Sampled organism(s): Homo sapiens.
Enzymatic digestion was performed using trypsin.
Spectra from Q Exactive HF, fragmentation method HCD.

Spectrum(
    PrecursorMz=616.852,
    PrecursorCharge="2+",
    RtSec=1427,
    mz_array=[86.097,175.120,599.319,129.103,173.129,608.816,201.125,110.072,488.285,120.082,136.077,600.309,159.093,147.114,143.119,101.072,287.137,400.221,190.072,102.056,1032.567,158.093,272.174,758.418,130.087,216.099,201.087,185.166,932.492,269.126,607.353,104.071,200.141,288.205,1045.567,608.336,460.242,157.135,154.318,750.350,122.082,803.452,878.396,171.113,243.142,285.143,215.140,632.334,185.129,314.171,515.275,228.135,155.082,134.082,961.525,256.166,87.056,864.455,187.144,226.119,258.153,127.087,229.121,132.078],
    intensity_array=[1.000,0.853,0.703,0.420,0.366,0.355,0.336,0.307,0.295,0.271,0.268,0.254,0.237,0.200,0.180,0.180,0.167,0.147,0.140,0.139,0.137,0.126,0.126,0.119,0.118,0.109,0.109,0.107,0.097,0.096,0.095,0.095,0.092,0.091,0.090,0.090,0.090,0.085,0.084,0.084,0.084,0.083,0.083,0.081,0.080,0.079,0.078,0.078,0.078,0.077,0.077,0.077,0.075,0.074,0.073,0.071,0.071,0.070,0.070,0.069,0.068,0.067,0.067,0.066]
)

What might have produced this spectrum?
TVASATTAIEIR, very strong, 98%

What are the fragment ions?
y1 175.120 | y2 288.205 | y7 803.452 | y9 961.525 | y10 1032.567 | b2 201.125 | b7 632.334 | y1-NH3 158.093 | y3-NH3 400.221 | a2 173.129 | precursor-NH3++ 608.336 | internal AIE 314.171 | imm(L/I) 86.097 | imm(E) 102.056

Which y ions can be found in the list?
y1, y2, y7, y9 and y10.

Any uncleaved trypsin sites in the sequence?
No, none.